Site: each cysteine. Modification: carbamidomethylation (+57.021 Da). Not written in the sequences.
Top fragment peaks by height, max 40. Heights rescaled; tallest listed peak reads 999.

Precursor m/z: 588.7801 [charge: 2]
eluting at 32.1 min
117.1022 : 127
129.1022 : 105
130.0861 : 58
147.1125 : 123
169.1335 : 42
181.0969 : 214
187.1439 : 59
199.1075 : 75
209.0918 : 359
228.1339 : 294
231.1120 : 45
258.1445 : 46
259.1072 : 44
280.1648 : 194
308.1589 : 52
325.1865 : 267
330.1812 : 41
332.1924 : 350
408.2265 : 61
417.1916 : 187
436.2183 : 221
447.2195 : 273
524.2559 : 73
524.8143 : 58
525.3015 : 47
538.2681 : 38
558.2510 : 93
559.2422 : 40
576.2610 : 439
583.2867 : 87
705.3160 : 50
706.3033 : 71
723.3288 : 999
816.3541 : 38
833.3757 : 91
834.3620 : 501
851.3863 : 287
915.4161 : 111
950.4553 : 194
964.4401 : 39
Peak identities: 147.1125 [y_1] | 332.1924 [y_3] | 447.2195 [y_4] | 576.2610 [y_5] | 723.3288 [y_6] | 851.3863 [y_7] | 950.4553 [y_8] | 524.2559 [y_9^2+] | 129.1022 [y_1-H2O] | 130.0861 [y_1-NH3] | 258.1445 [y_2-NH3] | 558.2510 [y_5-H2O] | 705.3160 [y_6-H2O] | 706.3033 [y_6-NH3] | 833.3757 [y_7-H2O] | 834.3620 [y_7-NH3] | 417.1916 [y_7-H2O^2+] | 209.0918 [b_2-H2O] | 308.1589 [b_3-H2O] | 436.2183 [b_4-H2O] | 583.2867 [b_5-H2O] | 199.1075 [a_2] | 228.1339 [int(VQ)] | 325.1865 [int(PVQ)]
First choice: EPVQFEDGQK
Confidence: near certain, 99%
Theoretical neutral mass: 1175.5459 Da; Precursor error: -0.2 ppm; From protein: cAMP-dependent protein kinase type I-alpha regulatory subunit (PRKAR1A, P10644); Precursor neutral mass: 1175.546 Da

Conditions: The sample was taken from Homo sapiens. Peptide fragmentation: HCD.